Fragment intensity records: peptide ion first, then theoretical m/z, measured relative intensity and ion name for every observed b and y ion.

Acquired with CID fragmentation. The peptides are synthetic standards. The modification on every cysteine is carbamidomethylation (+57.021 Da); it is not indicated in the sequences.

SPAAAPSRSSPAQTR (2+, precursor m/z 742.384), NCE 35
256.129/64 b3+
276.167/13 y2+
327.166/75 b4+
398.203/77 b5+
404.225/11 y3+
413.214/1 b9++
451.744/5 y8++
456.730/5 b10++
475.262/6 y4+
495.256/8 b6+
495.260/8 y9++
505.257/3 b11++
540.775/4 b12++
543.786/86 y10++
572.315/100 y5+
579.305/41 y11++
582.288/7 b7+
604.805/8 b13++
614.823/71 y12++
650.342/67 y13++
655.328/22 b14++
659.347/64 y6+
698.868/22 y14++
738.389/1 b8+
746.379/43 y7+
825.421/34 b9+
902.480/3 y8+
912.453/99 b10+
989.512/3 y9+
1009.506/19 b11+
1080.543/53 b12+
1086.565/25 y10+
1157.602/10 y11+
1208.602/60 b13+
1228.639/5 y12+
1299.676/3 y13+
1309.650/59 b14+

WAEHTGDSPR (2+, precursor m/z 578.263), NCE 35
175.119/5 y1+
258.124/14 b2+
266.130/1 y5++
272.172/8 y2+
313.140/1 b5++
359.204/100 y3+
385.183/24 y7++
387.166/12 b3+
399.164/1 b7++
442.680/1 b8++
449.704/37 y8++
474.231/5 y4+
485.223/38 y9++
491.207/2 b9++
524.225/23 b4+
531.252/52 y5+
625.273/23 b5+
632.300/67 y6+
682.294/3 b6+
769.359/62 y7+
797.321/75 b7+
884.353/7 b8+
898.401/39 y8+
969.438/8 y9+
981.406/3 b9+

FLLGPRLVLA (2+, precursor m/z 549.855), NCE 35
203.139/18 y2+
261.160/18 b2+
302.207/1 y3+
342.713/1 b6++
374.244/9 b3+
399.255/1 b7++
415.292/3 y4+
419.779/23 y8++
431.265/5 b4+
448.789/44 b8++
505.331/100 b9++
528.318/39 b5+
668.445/13 y6+
684.419/3 b6+
725.467/29 y7+
797.503/2 b7+
838.551/38 y8+
896.572/51 b8+
951.635/1 y9+
1009.656/4 b9+

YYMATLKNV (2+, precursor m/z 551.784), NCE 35
232.129/14 y2+
237.158/1 y4++
323.200/1 y6++
327.134/45 b2+
360.224/12 y3+
388.720/3 y7++
436.223/2 b7++
458.174/16 b3+
470.252/3 y8++
473.308/15 y4+
493.244/25 b8++
529.212/100 b4+
574.356/25 y5+
630.259/5 b5+
645.393/38 y6+
743.343/19 b6+
776.433/82 y7+
871.438/19 b7+
939.497/4 y8+
985.481/11 b8+